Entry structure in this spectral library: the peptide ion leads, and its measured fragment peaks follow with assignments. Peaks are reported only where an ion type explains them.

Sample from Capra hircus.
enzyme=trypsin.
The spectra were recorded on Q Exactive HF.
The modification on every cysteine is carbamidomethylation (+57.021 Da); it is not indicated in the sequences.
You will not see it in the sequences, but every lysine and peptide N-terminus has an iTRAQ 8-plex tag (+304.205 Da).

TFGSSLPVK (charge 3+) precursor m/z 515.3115
275.695 5 y2(2+)
305.211 15 cleaved tag
324.223 26 y3(2+)
406.257 43 b1
451.315 100 y1
535.315 10 b2-18
550.383 43 y2
553.326 20 b2
610.348 31 b3
647.436 61 y3
679.371 31 b4-18
697.374 20 b4
756.414 14 a5
766.402 56 b5-18
784.417 25 b5
Estimated probability: 99%

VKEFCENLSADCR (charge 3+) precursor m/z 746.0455
102.056 6 imm. E
112.087 5 imm. R-17
133.043 11 imm. C(cam)
158.092 7 y1-17
175.119 16 y1
318.123 12 y2-17
335.150 100 y2
376.283 7 a1
404.277 27 b1
418.792 9 b2(2+)
483.314 12 b3(2+)
608.248 9 y5
721.324 6 y6
758.404 9 b7(2+)
835.371 8 y7
1124.450 5 y9
1271.530 5 y10
1400.562 4 y11
Estimated probability: 99%